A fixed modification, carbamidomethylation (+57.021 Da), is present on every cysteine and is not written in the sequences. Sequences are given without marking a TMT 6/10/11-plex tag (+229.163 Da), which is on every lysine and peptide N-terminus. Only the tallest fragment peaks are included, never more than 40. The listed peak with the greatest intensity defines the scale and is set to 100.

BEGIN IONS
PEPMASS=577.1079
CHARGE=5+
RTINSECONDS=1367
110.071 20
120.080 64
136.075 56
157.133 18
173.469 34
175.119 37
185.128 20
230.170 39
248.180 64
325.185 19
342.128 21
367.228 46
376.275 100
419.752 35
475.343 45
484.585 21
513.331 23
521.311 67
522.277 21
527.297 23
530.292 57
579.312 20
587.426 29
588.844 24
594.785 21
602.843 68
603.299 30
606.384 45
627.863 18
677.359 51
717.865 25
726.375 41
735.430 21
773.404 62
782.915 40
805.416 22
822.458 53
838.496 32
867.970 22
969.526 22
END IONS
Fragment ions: 376.275 [y(1) +K], 513.331 [y(2) +H], 838.496 [y(5) +PDL], 419.752 [y(5)++], 527.297 [y(7)++ +NT], 726.375 [y(10)++ +DPW], 484.585 [y(10)+++], 587.426 [b(1) +K], 521.311 [b(5)++], 602.843 [b(6)++ +Y], 773.404 [b(9)++ +PED], 717.865 [y(10)-NH3++], 342.128 [int(PED)], 110.071 [immonium H], 136.075 [immonium Y], 230.170 [tag ion]
Candidates, best first:
1) KPPMEYPEDPWNTPDLHK, 99%
Modifications: only the fixed ones
Molecular formula: C124[13C]12H204N27[15N]3O36S
Monoisotopic mass: 2880.5089 Da
Precursor error: -2.0 ppm
Intensity explained: 45%
Bond coverage: 9 of 17
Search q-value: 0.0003
From protein: Sorting nexin MVP1 (CTHT_0072190, G0SFU7)
Species: Chaetomium thermophilum
Residues whose order the peaks leave open: P2-E5, P7-E8, P10-W11, N12-T13, P14-L16

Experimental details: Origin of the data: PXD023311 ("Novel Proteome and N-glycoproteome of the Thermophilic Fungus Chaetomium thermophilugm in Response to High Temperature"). The origin of the sample is Thermochaetoides thermophila. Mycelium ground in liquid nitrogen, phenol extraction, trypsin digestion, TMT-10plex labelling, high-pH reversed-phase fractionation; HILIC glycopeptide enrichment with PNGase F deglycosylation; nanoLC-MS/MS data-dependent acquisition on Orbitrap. Sample conditions: strain: CGMCC 3.17990; material: mycelium; medium: CCM medium; time: 3 days growth; temperature: 30, 50 and 55 °C mixed in one TMT set; fraction: 1. Proteins were digested with trypsin. Fragmentation was carried out by HCD, with Q Exactive Plus as the instrument.